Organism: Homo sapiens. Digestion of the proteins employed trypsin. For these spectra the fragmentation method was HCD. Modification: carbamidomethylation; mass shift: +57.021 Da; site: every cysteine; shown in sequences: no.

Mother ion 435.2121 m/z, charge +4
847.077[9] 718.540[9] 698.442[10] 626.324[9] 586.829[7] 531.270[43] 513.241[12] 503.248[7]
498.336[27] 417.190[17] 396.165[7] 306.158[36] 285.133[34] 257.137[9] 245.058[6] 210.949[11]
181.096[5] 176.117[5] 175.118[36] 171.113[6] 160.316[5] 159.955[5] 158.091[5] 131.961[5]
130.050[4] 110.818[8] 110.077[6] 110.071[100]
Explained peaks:
- 110.071: imm. H
- 531.270: y4
- 175.118: y1
- 306.158: y2
- 285.133: b2
- 417.190: y3-NH3
- 513.241: b4
- 257.137: a2
- 626.324: b5
- 396.165: b3-H2O
- 158.091: y1-NH3
Candidate: HFEVLHSDLEPQMR
Est. probability: 90%
PTMs: none | Chemical formula: C76H116N22O23S | Calculated mass: 1736.8304 Da | Intensity explained: 70% | Backbone bonds with an ion: 6 of 13 | Neutral mass: 1736.819 Da